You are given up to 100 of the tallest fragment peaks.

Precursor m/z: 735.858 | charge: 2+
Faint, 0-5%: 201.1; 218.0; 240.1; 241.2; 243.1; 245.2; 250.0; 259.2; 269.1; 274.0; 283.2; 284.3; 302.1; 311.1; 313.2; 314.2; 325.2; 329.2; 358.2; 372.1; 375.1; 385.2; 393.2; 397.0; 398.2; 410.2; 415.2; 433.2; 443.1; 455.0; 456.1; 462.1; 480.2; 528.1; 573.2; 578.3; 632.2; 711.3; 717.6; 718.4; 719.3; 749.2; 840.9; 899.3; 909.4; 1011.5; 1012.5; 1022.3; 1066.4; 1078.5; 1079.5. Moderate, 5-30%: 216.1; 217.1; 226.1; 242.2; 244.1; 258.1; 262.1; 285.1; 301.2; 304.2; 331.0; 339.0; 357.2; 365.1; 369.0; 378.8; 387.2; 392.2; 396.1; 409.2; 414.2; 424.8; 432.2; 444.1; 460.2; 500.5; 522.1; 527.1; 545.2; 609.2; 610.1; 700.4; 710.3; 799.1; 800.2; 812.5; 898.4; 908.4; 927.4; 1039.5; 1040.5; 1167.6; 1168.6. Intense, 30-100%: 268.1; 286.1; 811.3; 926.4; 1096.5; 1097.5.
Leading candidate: DTSAGIDTTSIFSR [99%]
Modified residues: none
Chemical formula: C61H99N17O25
Monoisotopic mass: 1469.6998 Da
Matched intensity: 62%
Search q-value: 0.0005
From protein: Heme-degrading monooxygenase HmoB (hmoB, P38049)
Residues: 142-155
Species: Bacillus subtilis
Precursor neutral mass: 1469.701 Da
Order not shown by the fragments: D1-T2, S13-R14
Assigned peaks:
  262.1 y2
  409.2 y3
  522.1 y4
  609.2 y5
  710.3 y6
  811.3 y7
  926.4 y8
  1039.5 y9
  1096.5 y10
  1167.6 y11
  217.1 b2
  304.2 b3
  375.1 b4
  432.2 b5
  545.2 b6
  244.1 y2-H2O
  392.2 y3-NH3
  908.4 y8-H2O
  1078.5 y10-H2O
  286.1 b3-H2O
  357.2 b4-H2O
  414.2 b5-H2O
  527.1 b6-H2O
  632.2 a7
  358.2 b4-H2O iso1
  410.2 y3 iso1
  415.2 b5-H2O iso1
  433.2 b5 iso1
  610.1 y5 iso1
  711.3 y6 iso1
  812.5 y7 iso1
  927.4 y8 iso1
  1040.5 y9 iso1
  1097.5 y10 iso1
  1168.6 y11 iso1

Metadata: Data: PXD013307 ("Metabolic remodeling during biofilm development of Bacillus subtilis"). Species of origin: Bacillus subtilis subsp. subtilis NCIB 3610 = ATCC 6051 = DSM 10. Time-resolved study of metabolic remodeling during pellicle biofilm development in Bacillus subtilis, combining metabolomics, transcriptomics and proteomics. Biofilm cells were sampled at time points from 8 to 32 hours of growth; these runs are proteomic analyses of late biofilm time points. The sample: strain: NCIB 3610; material: pellicle biofilm cells; time: 32 h. The proteins were cleaved with trypsin. Fragmentation by HCD. Fragment m/z values are accurate only to about 0.5.